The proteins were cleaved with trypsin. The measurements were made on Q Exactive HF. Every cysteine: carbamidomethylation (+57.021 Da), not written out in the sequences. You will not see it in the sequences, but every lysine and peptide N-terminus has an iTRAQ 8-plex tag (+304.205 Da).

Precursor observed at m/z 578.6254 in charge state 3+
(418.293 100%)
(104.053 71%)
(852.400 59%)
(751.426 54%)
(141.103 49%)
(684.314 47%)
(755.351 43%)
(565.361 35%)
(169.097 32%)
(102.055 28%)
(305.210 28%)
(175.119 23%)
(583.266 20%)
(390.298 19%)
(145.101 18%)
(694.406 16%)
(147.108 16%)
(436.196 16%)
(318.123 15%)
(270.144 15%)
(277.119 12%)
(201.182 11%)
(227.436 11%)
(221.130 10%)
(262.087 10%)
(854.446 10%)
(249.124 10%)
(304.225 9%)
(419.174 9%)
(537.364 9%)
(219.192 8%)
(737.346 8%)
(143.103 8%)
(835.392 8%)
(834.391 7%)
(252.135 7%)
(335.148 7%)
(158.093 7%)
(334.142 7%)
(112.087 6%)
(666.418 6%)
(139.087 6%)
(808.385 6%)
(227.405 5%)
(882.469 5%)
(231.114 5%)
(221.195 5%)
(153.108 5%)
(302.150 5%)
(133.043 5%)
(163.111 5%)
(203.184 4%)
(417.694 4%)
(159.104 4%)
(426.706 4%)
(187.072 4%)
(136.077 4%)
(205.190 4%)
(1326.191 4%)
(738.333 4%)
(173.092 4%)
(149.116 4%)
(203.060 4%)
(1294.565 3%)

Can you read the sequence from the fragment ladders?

Neutral precursor mass: 1732.854 Da, from m/z 578.6254 at charge 3+.

y-ion series, C-terminus onward, starting at 19.018 (water plus a proton):
y1 175.119: +156.101 = R
y2 335.148: +160.029 = C(+57.02)
y3 436.196: +101.048 = T
y4 583.266: +147.070 = F
y5 684.314: +101.048 = T
y6 755.351: +71.037 = A
y7 852.400: +97.049 = P
Step from the final y ion to the whole peptide (MH+): 881.46 = an unread stretch

b fragments, read from the N-terminus, starting with one proton (1.007):
b1 418.293: +417.286 = L/I with the terminal +304.21
b2 565.361: +147.068 = F
b3 694.406: +129.045 = E
b4 751.426: +57.020 = G
b5 882.469: +131.043 = M

The sequence assigned to this spectrum is IFEGMPATFTCR, and its computed mass is 1732.858 Da. The mass differences alone cannot distinguish L from I.

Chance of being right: 99%
Annotation: immonium E 102.055, immonium M 104.053, immonium R-NH3 112.087, immonium C(cam) 133.043, internal PA-CO 141.103, y1-NH3+ 158.093, internal PA 169.097, internal AT 173.092, y1+ 175.119, internal EG 187.072, internal TF-CO 221.130, internal TF-H2O 231.114, internal TF 249.124, internal PAT-H2O 252.135, internal TC 262.087, internal PAT 270.144, internal FE 277.119, intact tag 305.210, y2-NH3+ 318.123, y5-NH3++ 334.142, y2+ 335.148, a1+ 390.298, y7-H2O++ 417.694, b1+ 418.293, y3-NH3+ 419.174, y7++ 426.706, y3+ 436.196, a2+ 537.364, b2+ 565.361, y4+ 583.266, a3+ 666.418, y5+ 684.314, b3+ 694.406, y6-H2O+ 737.346, y6-NH3+ 738.333, b4+ 751.426, y6+ 755.351, y7-H2O+ 834.391, y7-H2O+ M+1 835.392, y7+ 852.400, b5+ 882.469